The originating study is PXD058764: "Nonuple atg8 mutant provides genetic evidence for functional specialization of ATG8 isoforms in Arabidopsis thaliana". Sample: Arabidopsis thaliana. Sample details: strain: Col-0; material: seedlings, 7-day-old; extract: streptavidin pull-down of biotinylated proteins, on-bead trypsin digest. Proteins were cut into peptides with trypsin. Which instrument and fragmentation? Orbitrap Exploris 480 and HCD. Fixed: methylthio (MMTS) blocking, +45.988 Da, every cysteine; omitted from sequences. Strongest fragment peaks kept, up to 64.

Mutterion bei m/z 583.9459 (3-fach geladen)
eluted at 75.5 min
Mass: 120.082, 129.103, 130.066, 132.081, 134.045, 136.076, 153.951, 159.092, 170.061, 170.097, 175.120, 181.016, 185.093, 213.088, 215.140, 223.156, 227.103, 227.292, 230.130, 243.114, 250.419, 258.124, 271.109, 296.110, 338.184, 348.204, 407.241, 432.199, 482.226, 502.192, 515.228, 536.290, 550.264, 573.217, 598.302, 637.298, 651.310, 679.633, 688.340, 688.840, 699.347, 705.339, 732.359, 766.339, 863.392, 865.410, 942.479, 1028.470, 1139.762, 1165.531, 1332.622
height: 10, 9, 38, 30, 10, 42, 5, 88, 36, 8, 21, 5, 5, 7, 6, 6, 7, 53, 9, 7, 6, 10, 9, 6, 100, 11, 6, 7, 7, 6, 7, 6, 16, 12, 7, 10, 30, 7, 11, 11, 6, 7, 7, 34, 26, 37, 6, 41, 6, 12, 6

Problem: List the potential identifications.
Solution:
  WTSPLHYVDTPDYR - very high

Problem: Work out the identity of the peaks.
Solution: 338.184 is y_2 | 159.092 is W immonium | 136.076 is Y immonium | 1028.470 is y_8 | 865.410 is y_7 | 766.339 is y_6 | 651.310 is y_5 | 175.120 is y_1 | 550.264 is y_4 | 1165.531 is y_9 | 688.840 is y_11²⁺ iso1 | 688.340 is y_11²⁺ | 348.204 is internal PLH | 515.228 is internal HYVD | 213.088 is internal PD | 185.093 is internal SP

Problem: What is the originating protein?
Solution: Endonuclease 4 (ENDO4, F4JJL0), residues 79 to 92 (shared; other genes: 3).